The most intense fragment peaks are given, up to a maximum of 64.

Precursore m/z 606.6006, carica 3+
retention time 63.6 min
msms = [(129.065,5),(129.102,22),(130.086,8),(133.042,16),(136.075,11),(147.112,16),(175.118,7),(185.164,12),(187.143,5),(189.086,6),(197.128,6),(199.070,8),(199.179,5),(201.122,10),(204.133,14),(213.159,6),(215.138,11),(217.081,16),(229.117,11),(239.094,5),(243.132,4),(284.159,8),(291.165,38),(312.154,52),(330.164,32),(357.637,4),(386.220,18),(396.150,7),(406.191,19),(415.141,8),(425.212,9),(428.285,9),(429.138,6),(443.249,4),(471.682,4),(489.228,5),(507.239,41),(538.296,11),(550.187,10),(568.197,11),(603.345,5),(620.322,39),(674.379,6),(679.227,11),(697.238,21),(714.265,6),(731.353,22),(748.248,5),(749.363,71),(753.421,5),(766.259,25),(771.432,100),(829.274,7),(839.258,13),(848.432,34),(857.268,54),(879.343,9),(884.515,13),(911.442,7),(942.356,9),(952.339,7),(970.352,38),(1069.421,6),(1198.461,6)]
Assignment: EEHGDEC[+57.0215]LVELTDSGK
P(correct): 99%
Modified residues: carbamidomethylation on C7
Molecular formula: C73H116N20O32S
Error: +0.8 ppm
Intensity explained: 72%
Cleavages seen: 12 of 15
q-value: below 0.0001
Observed mass: 1816.780 Da
Peaks accounted for: y(7) = 749.363, b(7) = 857.268, int(LTD-H2O) = 312.154, y(5) = 507.239, y(6) = 620.322, y(3) = 291.165, b(8) = 970.352, y(8) = 848.432, int(LTD) = 330.164, y(1)-H2O = 129.102, y(7)-H2O = 731.353, b(6) = 697.238, y(4) = 406.191, C(cam) immonium = 133.042, y(1) = 147.112, int(TD) = 217.081, y(2) = 204.133, b(7)-H2O = 839.258, int(LV-CO) = 185.164, int(LT) = 215.138, b(5) = 568.197, b(6)-H2O = 679.227, int(VE) = 229.117, b(5)-H2O = 550.187, int(VE-CO) = 201.122, a(8) = 942.356, y(1)-NH3 = 130.086, int(TD-H2O) = 199.070, b(8)-H2O = 952.339, a(7) = 829.274, b(3) = 396.150, b(7)(2+) = 429.138, int(LT-H2O) = 197.128, int(LV) = 213.159, b(9) = 1069.421, int(TD-CO) = 189.086, b(10) = 1198.461, int(LT-CO) = 187.143, y(5)-H2O = 489.228, int(EL) = 243.132, int(VELT) = 443.249

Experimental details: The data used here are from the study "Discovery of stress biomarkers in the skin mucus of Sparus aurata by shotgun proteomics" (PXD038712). Sampled organism(s): Sparus aurata. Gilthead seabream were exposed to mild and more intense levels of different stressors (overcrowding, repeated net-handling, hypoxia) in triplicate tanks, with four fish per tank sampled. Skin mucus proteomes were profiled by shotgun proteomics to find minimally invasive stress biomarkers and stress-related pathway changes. Conditions of this sample: material: skin mucus; treatment: hypoxia. Cleaved with trypsin. Instrument | Q Exactive.